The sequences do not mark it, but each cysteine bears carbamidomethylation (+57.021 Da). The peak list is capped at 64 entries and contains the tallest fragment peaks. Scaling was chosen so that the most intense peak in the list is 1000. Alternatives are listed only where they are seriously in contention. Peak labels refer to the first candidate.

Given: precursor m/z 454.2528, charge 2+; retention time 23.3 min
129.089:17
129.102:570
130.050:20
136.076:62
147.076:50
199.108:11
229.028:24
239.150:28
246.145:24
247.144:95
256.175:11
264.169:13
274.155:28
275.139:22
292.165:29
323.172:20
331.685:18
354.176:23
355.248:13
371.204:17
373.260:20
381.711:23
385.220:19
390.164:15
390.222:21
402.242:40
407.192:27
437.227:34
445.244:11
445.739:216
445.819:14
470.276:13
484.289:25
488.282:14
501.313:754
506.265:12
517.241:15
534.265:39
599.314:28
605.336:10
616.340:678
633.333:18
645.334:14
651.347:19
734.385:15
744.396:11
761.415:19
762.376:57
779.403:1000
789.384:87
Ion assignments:
147.08  y1+ +Q
246.15  y2+ +V
402.24  y3+ +R
501.31  y4+ +V
616.34  y5+ +D
779.40  y6+ +Y
292.17  b2+ +KY
407.19  b3+ +D
506.27  b4+ +V
331.69  b5++ +R
130.05  y1-NH3+
385.22  y3-NH3+
484.29  y4-NH3+
599.31  y5-NH3+
762.38  y6-NH3+
274.16  b2-H2O+
275.14  b2-NH3+
390.16  b3-NH3+
645.33  b5-NH3+
323.17  b5-NH3++
744.40  b6-NH3+
264.17  a2+
445.24  parent-H2O++
445.74  parent-NH3++
256.18  int. VR
371.20  int. DVR
534.27  int. YDVR
136.08  immonium Y
Putative IDs:
- KYDVRVQ, probability 99%
Modified residues: none; Chemical formula: C40H66N12O12; Calculated mass: 906.4923 Da; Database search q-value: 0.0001; Protein: Synapsin-1 (SYN1, P17600)

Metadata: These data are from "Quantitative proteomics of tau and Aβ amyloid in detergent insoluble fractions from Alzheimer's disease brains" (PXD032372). Biological source: Homo sapiens. The proteins had been digested by Lys-N. Instrument and fragmentation method: Orbitrap Eclipse, HCD.